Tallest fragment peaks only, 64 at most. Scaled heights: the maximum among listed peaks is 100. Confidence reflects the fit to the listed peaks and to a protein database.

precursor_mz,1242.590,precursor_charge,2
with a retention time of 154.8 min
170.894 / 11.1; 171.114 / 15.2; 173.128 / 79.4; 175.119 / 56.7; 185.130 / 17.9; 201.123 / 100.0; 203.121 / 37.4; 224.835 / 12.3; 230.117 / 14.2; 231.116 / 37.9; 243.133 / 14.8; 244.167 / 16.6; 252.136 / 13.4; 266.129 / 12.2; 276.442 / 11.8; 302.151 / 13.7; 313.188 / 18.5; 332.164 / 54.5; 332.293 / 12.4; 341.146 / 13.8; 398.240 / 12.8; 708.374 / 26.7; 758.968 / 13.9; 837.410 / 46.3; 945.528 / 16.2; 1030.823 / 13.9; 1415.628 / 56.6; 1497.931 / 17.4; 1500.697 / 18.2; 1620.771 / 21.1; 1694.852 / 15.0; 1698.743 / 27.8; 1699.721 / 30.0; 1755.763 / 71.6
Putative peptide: TVMVANIGPADWNYDETMSTLR
Confidence in the match: strong, 90%
Chemical formula: C107H166N28O36S2
Share of listed intensity explained: 68%
Bond coverage: 8 of 21
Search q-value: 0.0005
From protein: Kinesin-like protein FLA10 (FLA10, P46869)
Ions assigned: [(201.12, "b2"), (173.13, "a2"), (1755.76, "y15"), (175.12, "y1"), (1415.63, "y11"), (332.16, "b3"), (837.41, "y7"), (231.12, "int VM"), (203.12, "int VM-28"), (1698.74, "y14"), (708.37, "y6"), (171.11, "int VA"), (341.15, "int GPAD"), (302.15, "int MVA"), (398.24, "int VANI")]

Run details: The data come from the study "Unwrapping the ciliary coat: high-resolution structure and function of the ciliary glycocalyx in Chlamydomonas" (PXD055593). Sample origin: Chlamydomonas reinhardtii. The enzyme used for digestion was trypsin. Instrument = Q Exactive HF; fragmentation = HCD.